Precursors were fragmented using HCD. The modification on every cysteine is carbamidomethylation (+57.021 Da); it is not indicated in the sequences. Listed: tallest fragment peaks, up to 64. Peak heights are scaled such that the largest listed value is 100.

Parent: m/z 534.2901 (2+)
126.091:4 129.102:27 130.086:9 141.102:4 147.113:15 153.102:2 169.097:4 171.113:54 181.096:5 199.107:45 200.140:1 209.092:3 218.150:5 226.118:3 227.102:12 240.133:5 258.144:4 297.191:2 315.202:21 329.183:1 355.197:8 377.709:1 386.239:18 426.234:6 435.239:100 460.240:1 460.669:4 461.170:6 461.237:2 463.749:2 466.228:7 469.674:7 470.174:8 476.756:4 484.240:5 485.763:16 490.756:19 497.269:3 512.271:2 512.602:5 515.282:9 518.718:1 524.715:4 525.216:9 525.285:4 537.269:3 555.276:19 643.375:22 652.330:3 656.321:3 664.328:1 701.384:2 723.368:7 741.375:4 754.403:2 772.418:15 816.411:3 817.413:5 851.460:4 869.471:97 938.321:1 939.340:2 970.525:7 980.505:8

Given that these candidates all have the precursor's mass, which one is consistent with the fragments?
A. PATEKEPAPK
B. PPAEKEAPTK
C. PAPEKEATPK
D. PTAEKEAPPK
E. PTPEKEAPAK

E, peptide PTPEKEAPAK.

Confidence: 99%
Ions assigned: [(147.113, "y1"), (218.150, "y2"), (315.202, "y3"), (386.239, "y4"), (515.282, "y5"), (258.144, "y5++"), (643.375, "y6"), (772.418, "y7"), (869.471, "y8"), (435.239, "y8++"), (970.525, "y9"), (485.763, "y9++"), (199.107, "b2"), (461.237, "b9++"), (129.102, "y1-H2O"), (130.086, "y1-NH3"), (200.140, "y2-H2O"), (297.191, "y3-H2O"), (497.269, "y5-H2O"), (754.403, "y7-H2O"), (377.709, "y7-H2O++"), (851.460, "y8-H2O"), (426.234, "y8-H2O++"), (476.756, "y9-H2O++"), (181.096, "b2-H2O"), (664.328, "b6-H2O"), (171.113, "a2"), (525.285, "p-H2O++"), (141.102, "int(AP-CO)"), (169.097, "int(AP)"), (209.092, "int(PE-H2O)"), (227.102, "int(PE)"), (240.133, "int(APA)"), (329.183, "int(KEA)"), (355.197, "int(PEK)"), (484.240, "int(PEKE)"), (555.276, "int(PEKEA)"), (652.330, "int(PEKEAP)")]